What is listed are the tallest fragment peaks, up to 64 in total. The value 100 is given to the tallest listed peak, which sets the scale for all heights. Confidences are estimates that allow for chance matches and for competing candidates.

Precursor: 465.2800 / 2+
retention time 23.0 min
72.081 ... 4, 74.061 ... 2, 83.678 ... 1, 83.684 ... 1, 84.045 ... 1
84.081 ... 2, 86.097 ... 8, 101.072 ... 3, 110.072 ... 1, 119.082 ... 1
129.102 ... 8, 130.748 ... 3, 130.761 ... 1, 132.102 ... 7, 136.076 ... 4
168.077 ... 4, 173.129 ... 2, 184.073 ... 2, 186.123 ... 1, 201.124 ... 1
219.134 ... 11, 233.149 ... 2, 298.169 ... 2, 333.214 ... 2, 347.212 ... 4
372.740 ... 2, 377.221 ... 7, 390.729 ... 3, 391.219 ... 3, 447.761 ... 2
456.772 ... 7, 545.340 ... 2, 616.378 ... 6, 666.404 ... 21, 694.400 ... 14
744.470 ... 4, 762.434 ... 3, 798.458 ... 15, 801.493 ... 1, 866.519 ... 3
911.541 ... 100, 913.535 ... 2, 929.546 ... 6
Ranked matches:
1. QGKARAVSL (98%)
Mods: none | Theoretical neutral mass: 928.5454 Da | Matched intensity: 35% | Bond coverage: 6 of 8 | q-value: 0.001 | From protein: Tissue-resident T-cell transcription regulator protein ZNF683 (ZNF683, Q8IZ20) | Location: 501-509 | Organism: Homo sapiens | Order not fixed by the main ion series: R5-V7
Annotated peaks:
72.081 ... 4 = imm V, 74.061 ... 2 = unknown, 83.678 ... 1 = unknown, 83.684 ... 1 = unknown, 84.045 ... 1 = imm Q-NH3
84.081 ... 2 = imm K-NH3, 86.097 ... 8 = imm L/I, 101.072 ... 3 = a1, 110.072 ... 1 = unknown, 119.082 ... 1 = unknown
129.102 ... 8 = unknown, 130.748 ... 3 = unknown, 130.761 ... 1 = unknown, 132.102 ... 7 = y1, 136.076 ... 4 = unknown
168.077 ... 4 = b2-H2O, 173.129 ... 2 = unknown, 184.073 ... 2 = unknown, 186.123 ... 1 = unknown, 201.124 ... 1 = y2-H2O
219.134 ... 11 = y2, 233.149 ... 2 = unknown, 298.169 ... 2 = b6-NH3++, 333.214 ... 2 = unknown, 347.212 ... 4 = b7-H2O++
372.740 ... 2 = y7++, 377.221 ... 7 = unknown, 390.729 ... 3 = b8-H2O++, 391.219 ... 3 = b8-NH3++, 447.761 ... 2 = unknown
456.772 ... 7 = unknown, 545.340 ... 2 = y5, 616.378 ... 6 = y6, 666.404 ... 21 = unknown, 694.400 ... 14 = b7-NH3
744.470 ... 4 = y7, 762.434 ... 3 = unknown, 798.458 ... 15 = b8, 801.493 ... 1 = y8, 866.519 ... 3 = unknown
911.541 ... 100 = unknown, 913.535 ... 2 = unknown, 929.546 ... 6 = unknown

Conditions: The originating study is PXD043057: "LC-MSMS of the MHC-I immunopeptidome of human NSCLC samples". This one is from Homo sapiens. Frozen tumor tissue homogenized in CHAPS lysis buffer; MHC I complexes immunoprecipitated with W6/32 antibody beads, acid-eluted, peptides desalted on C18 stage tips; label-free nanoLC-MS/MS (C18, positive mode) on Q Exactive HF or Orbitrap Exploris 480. Sample conditions: material: lung tumor tissue; clinical group: non-small cell lung carcinoma; extract: MHC class I immunoprecipitation (W6/32), eluted peptides. There was no protease digestion in this experiment.